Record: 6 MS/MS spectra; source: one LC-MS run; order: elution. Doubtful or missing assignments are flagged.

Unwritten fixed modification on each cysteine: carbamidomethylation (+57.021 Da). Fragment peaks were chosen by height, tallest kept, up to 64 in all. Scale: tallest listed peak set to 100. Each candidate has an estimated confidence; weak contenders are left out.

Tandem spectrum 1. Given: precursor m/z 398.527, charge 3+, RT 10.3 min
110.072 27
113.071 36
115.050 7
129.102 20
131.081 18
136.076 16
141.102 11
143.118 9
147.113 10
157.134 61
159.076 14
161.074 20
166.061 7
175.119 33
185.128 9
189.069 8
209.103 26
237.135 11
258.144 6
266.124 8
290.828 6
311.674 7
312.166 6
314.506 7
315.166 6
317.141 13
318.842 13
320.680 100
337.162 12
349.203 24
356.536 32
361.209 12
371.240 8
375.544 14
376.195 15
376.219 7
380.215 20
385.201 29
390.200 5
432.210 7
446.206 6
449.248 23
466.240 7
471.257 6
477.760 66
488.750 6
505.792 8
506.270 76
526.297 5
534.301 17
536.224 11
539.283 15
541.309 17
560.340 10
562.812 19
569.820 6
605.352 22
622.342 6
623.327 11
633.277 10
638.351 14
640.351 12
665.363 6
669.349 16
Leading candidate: GMAHQPHM[+15.9949]LR
Conf.: 90%
Close rivals: n/a
Modifications: oxidation on M8; Molecular formula: C49H80N18O13S2; Bonds covered: 3 of 9; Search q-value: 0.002; Organism: Phaffia rhodozyma; Precursor neutral mass: 1192.559 Da
Peak assignments: 175.119: y1, 669.349: y5, 189.069: b2, 371.240: y3-CH4SO, 605.352: y5-CH4SO, 161.074: a2, 110.072: immonium H

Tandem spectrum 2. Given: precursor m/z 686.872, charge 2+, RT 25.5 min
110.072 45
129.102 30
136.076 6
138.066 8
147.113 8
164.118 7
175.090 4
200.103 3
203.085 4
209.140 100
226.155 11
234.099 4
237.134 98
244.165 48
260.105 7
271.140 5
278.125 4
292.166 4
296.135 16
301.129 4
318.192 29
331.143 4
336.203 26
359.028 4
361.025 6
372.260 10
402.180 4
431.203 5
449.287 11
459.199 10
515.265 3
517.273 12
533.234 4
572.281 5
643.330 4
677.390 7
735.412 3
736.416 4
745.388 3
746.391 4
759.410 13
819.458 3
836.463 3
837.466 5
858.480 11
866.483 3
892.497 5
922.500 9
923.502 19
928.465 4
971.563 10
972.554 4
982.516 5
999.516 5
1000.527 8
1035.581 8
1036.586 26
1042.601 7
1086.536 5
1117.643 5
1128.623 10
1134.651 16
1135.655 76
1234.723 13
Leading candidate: MAGAALVK[+114.0429]GGQQK
Conf.: 90%
Close rivals: n/a
Modifications: a diglycine remnant of ubiquitin on K8; Molecular formula: C57H101N19O18S; Bonds covered: 8 of 12; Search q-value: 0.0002; Organism: Phaffia rhodozyma; Precursor neutral mass: 1371.729 Da
Peak assignments: 147.113: y1, 517.273: y5, 759.410: y6, 858.480: y7, 971.563: y8, 1042.601: y9, 203.085: b2, 260.105: b3, 331.143: b4, 402.180: b5, 515.265: b6, 129.102: y1-H2O, 175.090: a2

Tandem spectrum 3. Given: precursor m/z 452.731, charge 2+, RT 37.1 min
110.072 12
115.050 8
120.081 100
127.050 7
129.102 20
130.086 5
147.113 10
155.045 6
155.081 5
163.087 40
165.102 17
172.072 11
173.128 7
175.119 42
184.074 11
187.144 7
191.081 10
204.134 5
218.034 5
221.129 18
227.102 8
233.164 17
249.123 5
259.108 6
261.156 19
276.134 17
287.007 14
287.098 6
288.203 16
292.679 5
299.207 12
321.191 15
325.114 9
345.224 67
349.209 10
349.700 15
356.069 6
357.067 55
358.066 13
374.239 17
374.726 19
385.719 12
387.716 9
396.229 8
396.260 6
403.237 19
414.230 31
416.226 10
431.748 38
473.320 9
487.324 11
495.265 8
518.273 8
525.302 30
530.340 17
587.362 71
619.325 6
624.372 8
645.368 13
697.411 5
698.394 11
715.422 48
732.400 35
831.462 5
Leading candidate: GNDMILGGK
Conf.: 90%
Close rivals: n/a
Modifications: none; Molecular formula: C37H65N11O13S; Bonds covered: 7 of 8; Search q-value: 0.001; Organism: Phaffia rhodozyma; Precursor neutral mass: 903.447 Da
Peak assignments: 147.113: y1, 204.134: y2, 261.156: y3, 374.239: y4, 487.324: y5, 172.072: b2, 287.098: b3, 129.102: y1-H2O, 130.086: y1-NH3, 155.045: b2-NH3

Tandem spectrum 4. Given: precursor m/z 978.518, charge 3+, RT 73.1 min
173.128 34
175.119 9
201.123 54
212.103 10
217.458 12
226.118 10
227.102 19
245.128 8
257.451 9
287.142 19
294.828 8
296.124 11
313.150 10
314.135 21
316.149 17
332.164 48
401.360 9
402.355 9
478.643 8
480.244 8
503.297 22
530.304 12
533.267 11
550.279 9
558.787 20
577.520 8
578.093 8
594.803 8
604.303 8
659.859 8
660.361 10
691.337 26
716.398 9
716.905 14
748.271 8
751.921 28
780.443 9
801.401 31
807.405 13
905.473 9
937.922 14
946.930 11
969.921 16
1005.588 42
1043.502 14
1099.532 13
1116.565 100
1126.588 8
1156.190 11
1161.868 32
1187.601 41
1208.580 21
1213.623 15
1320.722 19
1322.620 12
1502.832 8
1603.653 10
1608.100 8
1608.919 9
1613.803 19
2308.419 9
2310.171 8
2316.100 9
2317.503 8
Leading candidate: SLDPPK[+114.0429]PKPFVPESIAPNTISASANNK
Conf.: 60%
Close rivals: SLDPPKPK[+114.0429]PFVPESIAPNTISASANNK (30%)
Positional isomers that this scan does not fully resolve.
Organism: Phaffia rhodozyma; Precursor neutral mass: 2932.532 Da
Peak assignments (top candidate): 533.267: y5, 604.303: y6, 691.337: y7, 905.473: y9, 1116.565: y11, 558.787: y11++, 1187.601: y12, 1613.803: y16, 807.405: y16++, 201.123: b2, 316.149: b3, 1320.722: b11, 1099.532: y11-NH3, 550.279: y11-NH3++, 173.128: a2, 296.124: internal PES-H2O, 313.150: internal PNT, 314.135: internal PES

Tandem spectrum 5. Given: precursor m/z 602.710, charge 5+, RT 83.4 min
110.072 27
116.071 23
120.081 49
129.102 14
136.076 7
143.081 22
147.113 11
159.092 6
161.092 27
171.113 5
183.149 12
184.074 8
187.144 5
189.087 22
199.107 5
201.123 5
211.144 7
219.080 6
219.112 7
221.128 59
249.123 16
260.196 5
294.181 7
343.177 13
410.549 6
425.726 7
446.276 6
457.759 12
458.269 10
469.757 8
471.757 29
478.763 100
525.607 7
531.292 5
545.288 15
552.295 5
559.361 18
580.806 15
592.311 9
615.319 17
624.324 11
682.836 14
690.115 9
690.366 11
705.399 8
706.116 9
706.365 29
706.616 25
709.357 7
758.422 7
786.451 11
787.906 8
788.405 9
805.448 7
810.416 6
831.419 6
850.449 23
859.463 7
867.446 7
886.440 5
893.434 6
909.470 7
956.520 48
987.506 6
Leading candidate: STPGHRPLFHFASPLFETHPAM[+15.9949]IQFK
Conf.: 90%
Close rivals: n/a
Modifications: oxidation on M22; Molecular formula: C141H205N37O35S; Bonds covered: 8 of 25; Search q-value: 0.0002; Organism: Phaffia rhodozyma; Precursor neutral mass: 3008.514 Da
Peak assignments: 147.113: y1, 294.181: y2, 850.449: y7, 425.726: y7++, 987.506: y8, 682.836: y11++, 787.906: y13++, 525.607: y13+++, 831.419: y14++, 189.087: b2, 129.102: y1-H2O, 786.451: y7-CH4SO, 709.357: b13-H2O++, 161.092: a2, 545.288: internal LFHF, 110.072: immonium H, 120.081: immonium F, 788.405: y13++ M+1

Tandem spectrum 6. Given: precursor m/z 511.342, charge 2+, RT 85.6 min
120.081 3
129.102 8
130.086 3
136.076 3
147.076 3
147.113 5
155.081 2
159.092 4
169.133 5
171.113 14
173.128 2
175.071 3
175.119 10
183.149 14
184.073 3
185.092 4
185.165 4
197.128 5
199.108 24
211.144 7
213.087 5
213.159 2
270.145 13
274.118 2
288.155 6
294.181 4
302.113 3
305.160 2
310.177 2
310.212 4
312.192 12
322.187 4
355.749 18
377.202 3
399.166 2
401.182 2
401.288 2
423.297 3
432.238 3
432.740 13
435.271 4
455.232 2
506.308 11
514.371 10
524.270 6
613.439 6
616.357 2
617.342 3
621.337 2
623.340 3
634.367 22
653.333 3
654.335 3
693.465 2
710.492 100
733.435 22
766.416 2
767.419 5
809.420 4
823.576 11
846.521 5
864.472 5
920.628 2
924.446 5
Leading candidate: TPIPVILLR
Conf.: 99%
Close rivals: n/a
Modifications: none; Molecular formula: C49H88N12O11; Bonds covered: 7 of 8; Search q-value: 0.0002; Organism: Phaffia rhodozyma; Precursor neutral mass: 1020.669 Da
Peak assignments: 175.119: y1, 401.288: y3, 514.371: y4, 613.439: y5, 710.492: y6, 355.749: y6++, 823.576: y7, 920.628: y8, 199.108: b2, 312.192: b3, 693.465: y6-NH3, 294.181: b3-H2O, 171.113: a2, 169.133: internal PV-CO, 183.149: internal PI-CO, 185.165: internal VI-CO, 197.128: internal PV, 211.144: internal PI, 213.159: internal VI, 310.212: internal IPV, 423.297: internal IPVI
Probable second peptide in the scan: SSIVQALFR, 2+, precursor 510.80. Ions: 175.071: b2, 288.155: b3, 322.187: y2, 435.271: y3, 506.308: y4, 634.367: y5, 733.435: y6, 846.521: y7

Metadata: The sample material stems from Phaffia rhodozyma. Proteins were extracted from 12 h cultures in urea buffer, alkylated with iodoacetamide, digested with trypsin and desalted on C18. K-ε-GG peptides were enriched by antibody. Analysis used nanoLC C18 on a Q Exactive HF-X in positive mode, DDA top20 with HCD. Experimental condition: strain: CBS 6938; genotype: wild type; material: cells; time: 12 h culture; extract: K-ε-GG ubiquitin remnant peptide enrichment. Digestion protease: trypsin. Instrument: Q Exactive HF-X; fragmentation: HCD.